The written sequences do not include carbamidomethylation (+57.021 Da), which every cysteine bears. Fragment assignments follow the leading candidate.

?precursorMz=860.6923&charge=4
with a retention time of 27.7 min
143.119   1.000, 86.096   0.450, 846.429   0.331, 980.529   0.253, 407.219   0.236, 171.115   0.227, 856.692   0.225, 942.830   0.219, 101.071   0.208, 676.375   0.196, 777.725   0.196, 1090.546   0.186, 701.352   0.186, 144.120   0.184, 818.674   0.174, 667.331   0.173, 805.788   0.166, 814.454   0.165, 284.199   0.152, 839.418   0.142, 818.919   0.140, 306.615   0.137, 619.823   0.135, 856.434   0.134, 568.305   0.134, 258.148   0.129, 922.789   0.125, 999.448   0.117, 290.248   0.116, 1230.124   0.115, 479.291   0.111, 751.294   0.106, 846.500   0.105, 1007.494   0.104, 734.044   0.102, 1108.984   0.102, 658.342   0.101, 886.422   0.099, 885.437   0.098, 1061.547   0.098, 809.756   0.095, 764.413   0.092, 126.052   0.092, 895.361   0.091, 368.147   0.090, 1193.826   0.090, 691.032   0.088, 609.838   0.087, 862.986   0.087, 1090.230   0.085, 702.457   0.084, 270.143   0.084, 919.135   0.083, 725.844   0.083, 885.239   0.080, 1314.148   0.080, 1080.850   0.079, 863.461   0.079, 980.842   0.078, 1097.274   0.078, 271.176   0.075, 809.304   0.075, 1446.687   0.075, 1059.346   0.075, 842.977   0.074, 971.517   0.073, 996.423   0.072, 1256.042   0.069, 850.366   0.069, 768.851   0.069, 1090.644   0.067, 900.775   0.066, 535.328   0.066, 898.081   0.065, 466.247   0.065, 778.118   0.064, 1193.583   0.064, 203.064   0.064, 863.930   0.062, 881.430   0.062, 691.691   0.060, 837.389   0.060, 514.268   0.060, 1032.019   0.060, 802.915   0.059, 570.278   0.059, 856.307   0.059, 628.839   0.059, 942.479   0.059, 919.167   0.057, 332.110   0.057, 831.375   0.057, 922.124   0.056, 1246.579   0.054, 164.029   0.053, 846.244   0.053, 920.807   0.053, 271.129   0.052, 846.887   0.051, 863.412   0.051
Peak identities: 86.096: imm(L/I) | 101.071: imm(Q) | 143.119: a2 | 171.115: b2 | 258.148: b3 | 271.176: y2-NH3 | 284.199: int(ALV) | 332.110: int(SDE) | 407.219: y7++ | 676.375: y6 | 701.352: y12++ | 809.756: y21+++ | 846.429: y30++++ | 856.434: p-NH3++++ | 856.692: p-NH3++++ M+1 | 863.412: y15-H2O++ | 863.930: y15-NH3++ | 922.124: b25+++ | 942.479: y25+++ | 1061.547: y28+++ | 1090.546: y29+++ | 1193.583: b22++ | 1314.148: b24++
Peptide call: GLSDELALVDLDEGRLRGETMDLQHGSPFLR
Reliability: strong
Mods: none
Formula: C147H239N43O50S
Calculated monoisotopic mass: 3438.7202 Da
Cleavages seen: 9 of 30
Precursor neutral mass: 3438.740 Da
Order taken from the database: D4-L6, A7-D10, L11-E19, T20-D22, L23-Q24, G26-R31

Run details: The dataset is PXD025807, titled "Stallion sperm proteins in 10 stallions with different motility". The sample was taken from Equus caballus. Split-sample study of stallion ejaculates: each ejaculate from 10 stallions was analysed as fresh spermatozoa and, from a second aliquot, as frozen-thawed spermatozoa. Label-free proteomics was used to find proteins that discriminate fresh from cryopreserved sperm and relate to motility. Sample conditions: material: spermatozoa; method: reversed-phase UHPLC, positive ESI, Q-TOF, auto MS/MS, label-free. Digestion of the proteins employed trypsin. Method used for fragmentation: CID.